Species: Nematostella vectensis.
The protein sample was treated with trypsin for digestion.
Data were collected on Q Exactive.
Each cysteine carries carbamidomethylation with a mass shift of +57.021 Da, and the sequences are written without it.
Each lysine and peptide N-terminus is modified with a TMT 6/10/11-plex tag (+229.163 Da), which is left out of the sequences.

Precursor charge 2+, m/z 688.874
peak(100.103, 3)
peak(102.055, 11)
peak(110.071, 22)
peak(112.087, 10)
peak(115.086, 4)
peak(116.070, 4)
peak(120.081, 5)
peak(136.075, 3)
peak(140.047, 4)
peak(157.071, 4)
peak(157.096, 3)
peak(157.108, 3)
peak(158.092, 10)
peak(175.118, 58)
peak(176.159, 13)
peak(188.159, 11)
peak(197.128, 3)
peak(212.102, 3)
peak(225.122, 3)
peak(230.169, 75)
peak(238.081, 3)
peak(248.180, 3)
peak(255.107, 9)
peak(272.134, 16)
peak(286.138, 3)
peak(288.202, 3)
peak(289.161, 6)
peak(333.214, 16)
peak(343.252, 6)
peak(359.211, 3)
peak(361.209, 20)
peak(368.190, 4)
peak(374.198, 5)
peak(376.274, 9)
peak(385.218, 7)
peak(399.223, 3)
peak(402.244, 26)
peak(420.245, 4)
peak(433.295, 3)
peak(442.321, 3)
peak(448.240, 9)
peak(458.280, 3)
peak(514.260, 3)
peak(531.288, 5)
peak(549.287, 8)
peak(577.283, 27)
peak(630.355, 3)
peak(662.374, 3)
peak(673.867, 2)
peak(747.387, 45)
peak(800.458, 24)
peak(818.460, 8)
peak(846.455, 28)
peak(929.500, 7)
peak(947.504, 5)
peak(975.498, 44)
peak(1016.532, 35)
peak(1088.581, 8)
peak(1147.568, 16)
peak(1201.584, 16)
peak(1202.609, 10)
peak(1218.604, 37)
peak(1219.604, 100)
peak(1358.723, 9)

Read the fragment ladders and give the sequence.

The neutral mass is 1375.733 Da for the 2+ precursor at m/z 688.874.

y fragments, read from the C-terminus, starting with one water and one proton (19.018):
y1 175.118: +156.100 = R
y2 289.161: +114.043 = N
y3 402.244: +113.083 = L/I
y4 531.288: +129.044 = E
y5 630.355: +99.067 = V
y7 800.458: +170.103 = a gap consistent with A + V, or G + L/I
y8 929.500: +129.042 = E
y9 1016.532: +87.032 = S
From the last y ion to the intact peptide (MH+): 360.21 = M with the terminal +229.16

b ions read from the N-terminal end; the starting point is a proton (1.007):
b1 361.209: +360.202 = M with the terminal +229.16
b2 448.240: +87.031 = S
b3 577.283: +129.043 = E
b5 747.387: +170.104 = a gap consistent with A + V, or G + L/I
b6 846.455: +99.068 = V
b7 975.498: +129.043 = E
b8 1088.581: +113.083 = L/I
From the end of the b ladder to the whole peptide (MH+, less water): 270.15 = a gap consistent with N + R

What the steps support is MSE<gap 170.104>VELNR; they leave the rest open. L = Leu or Ile.

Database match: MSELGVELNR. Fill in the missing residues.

170.104: LG, 170.106 by calculation
Its calculated mass is 1375.733 Da, and the precursor gives 1375.733.

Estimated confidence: firm
Assignments: y1+ at 175.118, y2+ at 289.161, y3+ at 402.244, y4+ at 531.288, y5+ at 630.355, y7+ at 800.458, y8+ at 929.500, y9+ at 1016.532, b1+ at 361.209, b2+ at 448.240, b3+ at 577.283, b5+ at 747.387, b6+ at 846.455, b7+ at 975.498, b8+ at 1088.581, y1-H2O+ at 157.108, y1-NH3+ at 158.092, y2-NH3+ at 272.134, y3-NH3+ at 385.218, y4-NH3+ at 514.260, a1+ at 333.214, a2+ at 420.245, a3+ at 549.287, a6+ at 818.460, a7+ at 947.504, int(GV) at 157.096, int(GVE) at 286.138, int(ELGV) at 399.223, immonium E at 102.055, immonium R-NH3 at 112.087, tag ion at 230.169